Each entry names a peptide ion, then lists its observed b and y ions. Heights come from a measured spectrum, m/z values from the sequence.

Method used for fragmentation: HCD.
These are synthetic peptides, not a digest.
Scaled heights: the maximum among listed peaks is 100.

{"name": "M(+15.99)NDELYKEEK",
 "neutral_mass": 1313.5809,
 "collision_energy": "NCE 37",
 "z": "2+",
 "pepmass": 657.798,
 "ions": {"147.113": [75, "y1"],"262.086": [74, "b2"],"276.155": [70, "y2"],"377.113": [59, "b3"],"405.198": [67, "y3"],"469.745": [3, "y7^2"],"506.155": [47, "b4"],"527.259": [11, "y8^2"],"533.293": [100, "y4"],"584.280": [7, "y9^2"],"619.239": [15, "b5"],"696.356": [98, "y5"],"782.303": [3, "b6"],"809.440": [57, "y6"],"910.398": [1, "b7"],"938.483": [37, "y7"],"1039.440": [5, "b8"],"1053.510": [41, "y8"],"1167.553": [16, "y9"]}}

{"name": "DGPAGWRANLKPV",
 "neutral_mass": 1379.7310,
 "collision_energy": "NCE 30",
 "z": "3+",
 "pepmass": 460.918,
 "ions": {"118.086": [1, "y1"],"173.056": [7, "b2"],"215.139": [100, "y2"],"270.108": [9, "b3"],"341.146": [2, "b4"],"343.234": [3, "y3"],"399.253": [3, "y7^2"],"492.293": [8, "y8^2"],"520.804": [46, "y9^2"],"556.322": [40, "y10^2"],"604.849": [11, "y11^2"],"633.359": [1, "y12^2"]}}

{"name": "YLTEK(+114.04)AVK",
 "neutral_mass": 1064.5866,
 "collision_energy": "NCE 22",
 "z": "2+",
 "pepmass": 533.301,
 "ions": {"147.113": [15, "y1"],"246.181": [4, "y2"],"277.155": [42, "b2"],"378.202": [5, "b3"],"395.227": [6, "y6^2"],"451.769": [6, "y7^2"],"507.245": [3, "b4"],"559.356": [9, "y4"],"688.399": [11, "y5"],"789.446": [100, "y6"],"820.420": [3, "b6"],"902.531": [8, "y7"],"919.488": [13, "b7"]}}

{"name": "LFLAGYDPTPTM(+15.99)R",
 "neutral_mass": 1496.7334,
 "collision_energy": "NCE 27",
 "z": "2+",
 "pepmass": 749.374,
 "ions": {"175.119": [2, "y1"],"261.160": [81, "b2"],"322.154": [1, "y2"],"359.681": [4, "y6^2"],"374.244": [42, "b3"],"417.195": [2, "y7^2"],"445.281": [12, "b4"],"502.302": [6, "b5"],"520.255": [32, "y4"],"527.237": [2, "y9^2"],"562.756": [4, "y10^2"],"619.298": [14, "y11^2"],"621.302": [3, "y5"],"665.366": [7, "b6"],"692.832": [3, "y12^2"],"718.355": [100, "y6"],"780.393": [9, "b7"],"833.382": [39, "y7"],"978.493": [3, "b9"],"996.445": [18, "y8"],"1053.467": [58, "y9"],"1124.504": [44, "y10"],"1237.588": [17, "y11"]}}

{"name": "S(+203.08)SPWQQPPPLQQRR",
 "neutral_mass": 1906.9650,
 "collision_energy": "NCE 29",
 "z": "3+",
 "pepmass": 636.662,
 "ions": {"175.119": [18, "y1"],"447.767": [4, "y7^2"],"496.293": [90, "y8^2"],"560.323": [29, "y9^2"],"624.352": [47, "y10^2"],"717.392": [24, "y11^2"],"765.918": [100, "y12^2"],"894.527": [3, "y7"],"991.580": [22, "y8"],"1119.638": [3, "y9"]}}

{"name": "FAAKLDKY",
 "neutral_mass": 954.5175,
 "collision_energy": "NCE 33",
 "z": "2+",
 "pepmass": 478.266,
 "ions": {"182.081": [67, "y1"],"219.113": [100, "b2"],"290.150": [14, "b3"],"310.176": [39, "y2"],"333.695": [11, "y5^2"],"369.213": [31, "y6^2"],"387.729": [6, "b7^2"],"404.732": [43, "y7^2"],"418.245": [13, "b4"],"425.203": [34, "y3"],"531.329": [27, "b5"],"538.287": [48, "y4"],"646.356": [31, "b6"],"666.382": [41, "y5"],"737.419": [92, "y6"],"774.451": [10, "b7"],"808.456": [61, "y7"]}}

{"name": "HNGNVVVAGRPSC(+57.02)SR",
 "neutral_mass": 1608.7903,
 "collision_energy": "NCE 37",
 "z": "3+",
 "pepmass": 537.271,
 "ions": {"175.119": [4, "y1"],"252.109": [19, "b2"],"262.151": [2, "y2"],"303.637": [2, "y5^2"],"309.131": [2, "b3"],"410.198": [2, "y7^2"],"423.173": [3, "b4"],"445.717": [2, "y8^2"],"495.251": [7, "y9^2"],"502.773": [1, "b10^2"],"522.242": [7, "b5"],"544.785": [9, "y10^2"],"594.319": [7, "y11^2"],"594.815": [2, "b12^2"],"606.266": [16, "y5"],"621.310": [4, "b6"],"651.341": [8, "y12^2"],"679.852": [51, "y13^2"],"736.873": [100, "y14^2"],"890.426": [2, "y8"]}}

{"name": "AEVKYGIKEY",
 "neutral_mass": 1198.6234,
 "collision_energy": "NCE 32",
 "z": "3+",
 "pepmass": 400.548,
 "ions": {"182.081": [52, "y1"],"201.087": [49, "b2"],"311.124": [6, "y2"],"428.250": [36, "b4"],"439.219": [100, "y3"],"450.745": [39, "y7^2"],"500.279": [6, "y8^2"],"552.303": [10, "y4"],"564.800": [2, "y9^2"],"591.314": [64, "b5"],"609.324": [53, "y5"],"648.335": [3, "b6"],"772.388": [75, "y6"],"900.483": [24, "y7"]}}

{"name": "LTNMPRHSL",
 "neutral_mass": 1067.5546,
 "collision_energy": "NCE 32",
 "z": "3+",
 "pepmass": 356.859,
 "ions": {"110.071": [18, "imm(H)"],"132.102": [12, "y1"],"219.134": [9, "y2"],"305.177": [6, "y5^2"],"356.193": [13, "y3"],"427.719": [3, "y7^2"],"478.243": [7, "y8^2"],"512.294": [7, "y4"],"609.347": [100, "y5"],"740.387": [27, "y6"],"854.430": [8, "y7"]}}

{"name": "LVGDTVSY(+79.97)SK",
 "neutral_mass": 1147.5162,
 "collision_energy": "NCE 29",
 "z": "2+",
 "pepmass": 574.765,
 "ions": {"213.160": [23, "b2"],"270.181": [2, "b3"],"385.208": [3, "b4"],"477.174": [4, "y3"],"486.256": [2, "b5"],"518.223": [4, "y9^2"],"564.207": [19, "y4"],"663.275": [11, "y5"],"764.323": [16, "y6"],"879.350": [7, "y7"],"936.371": [100, "y8"],"1035.439": [10, "y9"]}}

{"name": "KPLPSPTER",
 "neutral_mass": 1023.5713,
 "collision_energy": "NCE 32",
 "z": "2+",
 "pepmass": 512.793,
 "ions": {"175.119": [7, "y1"],"226.155": [11, "b2"],"339.239": [22, "b3"],"343.677": [16, "y6^2"],"400.219": [3, "y7^2"],"448.745": [6, "y8^2"],"502.262": [6, "y4"],"589.294": [5, "y5"],"686.347": [100, "y6"],"799.431": [23, "y7"],"850.467": [2, "b8"],"896.484": [46, "y8"]}}

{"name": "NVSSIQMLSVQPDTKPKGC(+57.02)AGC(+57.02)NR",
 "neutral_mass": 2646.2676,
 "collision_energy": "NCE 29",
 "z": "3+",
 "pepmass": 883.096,
 "ions": {"214.119": [94, "b2"],"501.267": [17, "b5"],"624.800": [28, "y11^2"],"629.325": [17, "b6"],"730.840": [83, "y13^2"],"794.303": [17, "y7"],"844.404": [22, "y15^2"],"887.920": [100, "y16^2"],"944.462": [100, "y17^2"],"1009.982": [89, "y18^2"],"1019.451": [78, "y9"],"1074.011": [100, "y19^2"],"1130.553": [44, "y20^2"],"1174.069": [17, "y21^2"],"1217.585": [100, "y22^2"],"1248.594": [33, "y11"],"1460.673": [39, "y13"],"1687.800": [11, "y15"]}}

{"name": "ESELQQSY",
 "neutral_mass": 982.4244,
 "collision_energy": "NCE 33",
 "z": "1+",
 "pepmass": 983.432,
 "ions": {"182.081": [31, "y1"],"217.082": [31, "b2"],"269.113": [33, "y2"],"346.124": [100, "b3"],"397.172": [12, "y3"],"459.209": [24, "b4"],"525.230": [5, "y4"],"587.267": [16, "b5"],"715.326": [6, "b6"],"802.358": [2, "b7"]}}